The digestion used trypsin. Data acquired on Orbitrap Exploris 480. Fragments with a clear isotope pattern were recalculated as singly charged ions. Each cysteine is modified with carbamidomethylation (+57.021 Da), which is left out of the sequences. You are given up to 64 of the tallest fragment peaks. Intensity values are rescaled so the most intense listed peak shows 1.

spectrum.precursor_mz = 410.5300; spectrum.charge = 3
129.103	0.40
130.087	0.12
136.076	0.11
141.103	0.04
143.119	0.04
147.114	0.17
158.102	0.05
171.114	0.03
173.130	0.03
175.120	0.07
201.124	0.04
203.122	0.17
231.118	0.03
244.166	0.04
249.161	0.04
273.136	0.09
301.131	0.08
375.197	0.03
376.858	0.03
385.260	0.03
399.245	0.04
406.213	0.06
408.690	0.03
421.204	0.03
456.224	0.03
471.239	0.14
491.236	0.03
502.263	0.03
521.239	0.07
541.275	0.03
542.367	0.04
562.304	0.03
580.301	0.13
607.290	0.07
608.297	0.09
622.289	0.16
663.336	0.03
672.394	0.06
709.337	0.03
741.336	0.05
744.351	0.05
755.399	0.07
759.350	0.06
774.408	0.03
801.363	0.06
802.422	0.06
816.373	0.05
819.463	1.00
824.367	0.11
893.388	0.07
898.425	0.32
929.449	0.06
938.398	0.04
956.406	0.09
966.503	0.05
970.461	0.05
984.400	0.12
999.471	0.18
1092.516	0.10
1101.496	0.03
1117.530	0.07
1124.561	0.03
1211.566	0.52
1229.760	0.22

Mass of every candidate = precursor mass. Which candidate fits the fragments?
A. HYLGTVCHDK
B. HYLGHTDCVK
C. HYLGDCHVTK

Option B: HYLGHTDCVK. b and y ions matched: 8 for A, 15 for B and 8 for C.

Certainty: firm
Ion assignments: y1 147.114, y3 406.213, y4 521.239, y5 622.289, y6 759.350, y7 816.373, y7(2+) 408.690, y8 929.449, y9 1092.516, b2 301.131, b4 471.239, b5 608.297, b6 709.337, b7 824.367, b8 984.400, y1-H2O 129.103, y1-NH3 130.087, y6-H2O 741.336, y8-H2O(2+) 456.224, a2 273.136, a5 580.301, a8 956.406, imm. Y 136.076